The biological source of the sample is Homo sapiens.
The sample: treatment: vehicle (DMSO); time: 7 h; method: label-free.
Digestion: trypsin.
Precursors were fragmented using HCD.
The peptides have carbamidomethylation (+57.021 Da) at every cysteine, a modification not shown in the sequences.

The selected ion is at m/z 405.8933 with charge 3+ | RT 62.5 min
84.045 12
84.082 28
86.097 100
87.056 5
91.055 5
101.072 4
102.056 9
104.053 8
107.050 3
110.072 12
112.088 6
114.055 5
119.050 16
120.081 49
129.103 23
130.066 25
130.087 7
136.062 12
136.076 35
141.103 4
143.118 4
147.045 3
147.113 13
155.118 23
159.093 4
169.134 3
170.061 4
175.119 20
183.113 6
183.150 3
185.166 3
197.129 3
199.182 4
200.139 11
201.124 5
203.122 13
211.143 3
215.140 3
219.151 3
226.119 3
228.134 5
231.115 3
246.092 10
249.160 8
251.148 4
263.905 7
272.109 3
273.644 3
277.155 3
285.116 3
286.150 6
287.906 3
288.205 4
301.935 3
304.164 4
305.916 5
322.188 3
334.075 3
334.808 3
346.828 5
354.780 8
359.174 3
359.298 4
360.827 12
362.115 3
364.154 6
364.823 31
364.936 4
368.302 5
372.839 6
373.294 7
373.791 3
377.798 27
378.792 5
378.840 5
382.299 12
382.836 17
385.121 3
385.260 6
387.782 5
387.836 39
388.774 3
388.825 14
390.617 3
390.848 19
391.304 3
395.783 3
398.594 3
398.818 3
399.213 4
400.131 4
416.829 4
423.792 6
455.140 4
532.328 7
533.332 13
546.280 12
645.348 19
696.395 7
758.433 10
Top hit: VMNLIVFHSR
How sure: 0.99
PTMs: none
Monoisotopic mass: 1214.6594 Da
Error: -1.1 ppm
Bonds covered: 6 of 9
Species: Homo sapiens
Neutral mass: 1214.658 Da
Matched peaks: 86.10: Imm-L/I | 87.06: Imm-N | 104.05: Imm-M | 110.07: Imm-H | 112.09: Imm-R-NH3 | 120.08: Imm-F | 175.12: y1 | 203.12: a2 | 231.12: b2 | 273.64: y4++ | 359.17: internal MNL | 399.21: y3 | 546.28: y4 | 645.35: y5 | 758.43: y6